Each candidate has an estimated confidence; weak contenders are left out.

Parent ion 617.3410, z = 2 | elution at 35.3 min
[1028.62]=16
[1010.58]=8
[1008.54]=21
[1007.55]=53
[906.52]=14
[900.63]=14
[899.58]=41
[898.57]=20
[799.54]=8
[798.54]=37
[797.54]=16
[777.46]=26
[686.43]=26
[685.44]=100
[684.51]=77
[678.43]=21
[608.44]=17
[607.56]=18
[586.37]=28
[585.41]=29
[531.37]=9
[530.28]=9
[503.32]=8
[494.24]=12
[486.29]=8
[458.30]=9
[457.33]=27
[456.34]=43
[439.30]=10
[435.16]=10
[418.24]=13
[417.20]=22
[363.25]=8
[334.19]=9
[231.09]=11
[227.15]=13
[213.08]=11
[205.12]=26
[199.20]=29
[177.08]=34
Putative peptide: LLTEVALMTDK 99%
Modifications: none
Formula: C54H96N12O18S
Intensity explained: 27%
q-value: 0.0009
Measured neutral mass: 1232.667 Da
Residues the ladder does not order: A6-L7, T9-K11
Identified fragments: 363.25: y(3), 494.24: y(4), 678.43: y(6), 777.46: y(7), 906.52: y(8), 1007.55: y(9), 227.15: b(2), 457.33: b(4), 439.30: b(4)-H2O, 199.20: a(2), 458.30: b(4) iso1, 1008.54: y(9) iso1

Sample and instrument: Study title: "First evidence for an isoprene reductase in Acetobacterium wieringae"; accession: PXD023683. The protease used was trypsin. MS2 spectra: HCD, acquired on Orbitrap Fusion Lumos. MS2 resolution: low (0.5 m/z tolerance).